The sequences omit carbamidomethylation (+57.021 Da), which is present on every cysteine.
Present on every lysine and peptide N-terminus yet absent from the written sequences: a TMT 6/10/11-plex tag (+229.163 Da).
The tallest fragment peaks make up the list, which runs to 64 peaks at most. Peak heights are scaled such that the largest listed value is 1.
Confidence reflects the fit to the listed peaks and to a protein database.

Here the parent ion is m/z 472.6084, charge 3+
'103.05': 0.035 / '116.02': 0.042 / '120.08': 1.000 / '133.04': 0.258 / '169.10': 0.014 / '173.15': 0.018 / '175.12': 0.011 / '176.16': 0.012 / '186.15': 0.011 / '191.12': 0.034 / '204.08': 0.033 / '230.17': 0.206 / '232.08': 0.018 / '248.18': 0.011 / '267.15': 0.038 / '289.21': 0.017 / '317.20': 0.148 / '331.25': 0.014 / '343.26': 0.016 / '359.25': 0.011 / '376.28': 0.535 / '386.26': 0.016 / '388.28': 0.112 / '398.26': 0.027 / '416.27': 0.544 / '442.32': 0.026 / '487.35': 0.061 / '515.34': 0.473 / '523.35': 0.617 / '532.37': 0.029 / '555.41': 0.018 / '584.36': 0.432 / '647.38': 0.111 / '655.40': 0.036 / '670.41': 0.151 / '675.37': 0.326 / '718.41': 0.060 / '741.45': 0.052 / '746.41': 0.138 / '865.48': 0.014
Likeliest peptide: SVVCAFFK
Chance of being right: 0.99
Mods: only the fixed ones
Chemical formula: C61[13C]8H108N12[15N]2O15S
Monoisotopic mass: 1414.8048 Da
Mass error: -1.0 ppm
Matched intensity: 86%
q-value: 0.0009
Observed mass: 1414.803 Da
Residues the ladder does not order: none
Peak identities:
376.28,y1
523.35,y2
670.41,y3
741.45,y4
317.20,b1
416.27,b2
515.34,b3
675.37,b4
746.41,b5
359.25,y1-NH3
398.26,b2-H2O
289.21,a1
388.28,a2
487.35,a3
647.38,a4
718.41,a5
204.08,internal-CA-CO
232.08,internal-CA
120.08,immonium F
133.04,immonium C(cam)
230.17,tag ion

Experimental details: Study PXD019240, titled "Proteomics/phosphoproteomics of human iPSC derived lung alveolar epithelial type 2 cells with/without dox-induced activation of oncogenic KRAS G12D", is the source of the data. In terms of species, the sample is from Homo sapiens. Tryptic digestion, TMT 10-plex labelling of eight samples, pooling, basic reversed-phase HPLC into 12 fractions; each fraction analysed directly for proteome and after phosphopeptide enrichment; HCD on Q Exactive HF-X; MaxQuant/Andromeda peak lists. Sample conditions: strain: iPSC line with NKX2-1 GFP and SFTPC tdTomato reporters; material: iPSC-derived alveolar epithelial type 2 cells; genotype: doxycycline-inducible KRAS G12D in AAVS1; extract: whole proteome; tmt mix: doxycycline vs vehicle. The proteins underwent trypsin digestion. Spectra were acquired on Q Exactive HF-X. Charge deconvolution was applied to those fragments whose charge was readable.